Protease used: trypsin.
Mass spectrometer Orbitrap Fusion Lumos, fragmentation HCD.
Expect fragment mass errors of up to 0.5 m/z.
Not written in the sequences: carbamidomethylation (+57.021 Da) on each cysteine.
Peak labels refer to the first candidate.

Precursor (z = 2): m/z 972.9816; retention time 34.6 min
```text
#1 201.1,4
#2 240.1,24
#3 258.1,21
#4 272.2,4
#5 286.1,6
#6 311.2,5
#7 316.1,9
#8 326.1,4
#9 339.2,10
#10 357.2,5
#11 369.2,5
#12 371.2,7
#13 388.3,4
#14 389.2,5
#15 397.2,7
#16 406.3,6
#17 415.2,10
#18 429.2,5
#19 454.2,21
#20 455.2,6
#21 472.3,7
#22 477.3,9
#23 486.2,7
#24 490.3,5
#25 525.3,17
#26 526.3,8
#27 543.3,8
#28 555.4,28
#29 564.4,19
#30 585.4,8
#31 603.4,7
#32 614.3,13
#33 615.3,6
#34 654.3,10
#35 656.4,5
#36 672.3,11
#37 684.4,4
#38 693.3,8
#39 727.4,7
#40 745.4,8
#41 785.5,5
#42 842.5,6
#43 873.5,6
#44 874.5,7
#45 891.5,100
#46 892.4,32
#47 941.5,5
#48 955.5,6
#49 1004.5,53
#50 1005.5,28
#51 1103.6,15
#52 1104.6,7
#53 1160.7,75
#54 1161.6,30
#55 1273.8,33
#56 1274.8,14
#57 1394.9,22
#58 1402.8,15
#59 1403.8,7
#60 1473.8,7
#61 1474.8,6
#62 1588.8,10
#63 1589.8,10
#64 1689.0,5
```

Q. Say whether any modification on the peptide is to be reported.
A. Nope.

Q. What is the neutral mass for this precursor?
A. 1943.949 Da, where the mass equals 2 times (m/z − 1.00728).

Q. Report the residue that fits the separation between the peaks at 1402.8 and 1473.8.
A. A residue mass of 71.0, that of alanine (A), matches the observed gap of 71.0.

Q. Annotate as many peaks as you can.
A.
m/z 891.5: y8
m/z 1160.7: y11
m/z 1004.5: y9
m/z 1273.8: y12
m/z 892.4: y8 iso1
m/z 1161.6: y11 iso1
m/z 1005.5: y9 iso1
m/z 240.1: b2-H2O
m/z 454.2: b4-H2O
m/z 258.1: b2
m/z 564.4: y5
m/z 525.3: b5-H2O
m/z 1402.8: y13
m/z 1103.6: y10
m/z 1274.8: y12 iso1
m/z 672.3: b6
m/z 1589.8: y15 iso1
m/z 1588.8: y15
m/z 339.2: b3-H2O
m/z 654.3: b6-H2O
m/z 477.3: y4
m/z 693.3: y6
m/z 543.3: b5
m/z 1403.8: y13 iso1
m/z 1473.8: y14
m/z 472.3: b4
m/z 874.5: y8-NH3
m/z 1104.6: y10 iso1
m/z 1474.8: y14 iso1
m/z 842.5: b8
m/z 873.5: y8-H2O
m/z 406.3: y3
m/z 389.2: y3-NH3
m/z 941.5: b9
m/z 357.2: b3
m/z 785.5: b7
m/z 388.3: y3-H2O

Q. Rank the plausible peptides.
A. EQVDAELGVLPTESAQMK, confident, 99%

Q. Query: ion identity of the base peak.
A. The peak at m/z 891.5 is assigned to y8, which represents the last 8 residues (PTESAQMK), charge 1+.

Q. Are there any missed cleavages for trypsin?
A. Missed cleavages: none.

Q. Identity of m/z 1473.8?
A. At m/z 1473.8 the ion is y14, which denotes the last 14 residues (AELGVLPTESAQMK), charge 1+.